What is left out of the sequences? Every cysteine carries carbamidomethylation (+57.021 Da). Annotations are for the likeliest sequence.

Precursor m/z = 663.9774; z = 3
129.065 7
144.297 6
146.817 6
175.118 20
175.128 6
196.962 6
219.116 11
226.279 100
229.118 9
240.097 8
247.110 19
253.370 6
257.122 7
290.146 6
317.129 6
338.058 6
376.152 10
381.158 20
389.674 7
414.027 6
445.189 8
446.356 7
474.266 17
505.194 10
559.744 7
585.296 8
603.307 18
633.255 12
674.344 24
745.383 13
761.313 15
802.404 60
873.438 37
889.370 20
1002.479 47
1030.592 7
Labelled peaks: 175.118 y1, 290.146 y2, 474.266 y4, 603.307 y5, 674.344 y6, 745.383 y7, 802.404 y8, 873.438 y9, 1002.479 y10, 247.110 b2, 376.152 b3, 505.194 b4, 633.255 b5, 761.313 b6, 889.370 b7, 585.296 y5-H2O, 219.116 a2, 129.065 internal AG, 229.118 internal VE, 257.122 internal QQ
Likeliest peptide: M(ox)VEEQQQVEAGAAEALDR
Conf.: 99%
Formula: C80H132N24O33S; Calculated mass: 1988.9109 Da; Precursor error: -0.3 ppm; Bonds covered: 15 of 17; Taxon: Chlamydomonas reinhardtii; Observed mass: 1988.910 Da

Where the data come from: Species in the dataset: Synechocystis sp. PCC 6803 and Chlamydomonas reinhardtii. The sample: extract: co-immunoprecipitation eluate, in-gel trypsin digest. Proteins were digested with trypsin. Which fragmentation method? HCD.